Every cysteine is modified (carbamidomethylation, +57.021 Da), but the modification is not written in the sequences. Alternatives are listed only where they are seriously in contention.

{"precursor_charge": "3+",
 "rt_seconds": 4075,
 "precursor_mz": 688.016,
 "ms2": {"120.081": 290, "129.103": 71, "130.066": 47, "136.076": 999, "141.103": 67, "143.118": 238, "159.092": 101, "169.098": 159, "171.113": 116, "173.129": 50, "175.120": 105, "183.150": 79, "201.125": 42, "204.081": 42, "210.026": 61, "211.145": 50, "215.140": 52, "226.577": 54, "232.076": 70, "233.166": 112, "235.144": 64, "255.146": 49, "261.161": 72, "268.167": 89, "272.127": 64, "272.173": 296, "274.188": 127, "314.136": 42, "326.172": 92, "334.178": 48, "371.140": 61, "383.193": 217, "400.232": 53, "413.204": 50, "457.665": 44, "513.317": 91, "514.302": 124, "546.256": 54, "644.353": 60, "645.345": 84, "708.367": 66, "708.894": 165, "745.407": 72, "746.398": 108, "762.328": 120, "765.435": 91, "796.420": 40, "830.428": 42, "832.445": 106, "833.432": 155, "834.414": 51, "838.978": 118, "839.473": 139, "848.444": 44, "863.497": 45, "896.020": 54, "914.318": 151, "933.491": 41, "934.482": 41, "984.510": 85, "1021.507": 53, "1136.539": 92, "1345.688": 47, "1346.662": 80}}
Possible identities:
* GIYPAVDPLDSTSTMLQ(deam)PR	60%
* GIYPAVDPLDSTSTMLQPR picked at isotope +1	10%
* anything else	30%
Precursor neutral mass: 2061.026 Da
Fragment assignments, taking the likeliest candidate:
175.120 → y1
272.173 → y2
514.302 → y4
645.345 → y5
746.398 → y6
833.432 → y7
934.482 → y8
1021.507 → y9
1136.539 → y10
1346.662 → y12
171.113 → b2
334.178 → b3
255.146 → y2-NH3
143.118 → a2
268.167 → int(PAV)
326.172 → int(DPL)
383.193 → int(PAVD)
413.204 → int(PLDS)
136.076 → imm Y

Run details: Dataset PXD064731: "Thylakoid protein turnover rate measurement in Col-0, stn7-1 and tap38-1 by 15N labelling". Sampled organism(s): Arabidopsis thaliana. Sample details: strain: Col-0; genotype: wild type; treatment: 15N metabolic labelling. Protein cleavage by trypsin. Fragmentation by HCD; spectra measured on Orbitrap Exploris 240.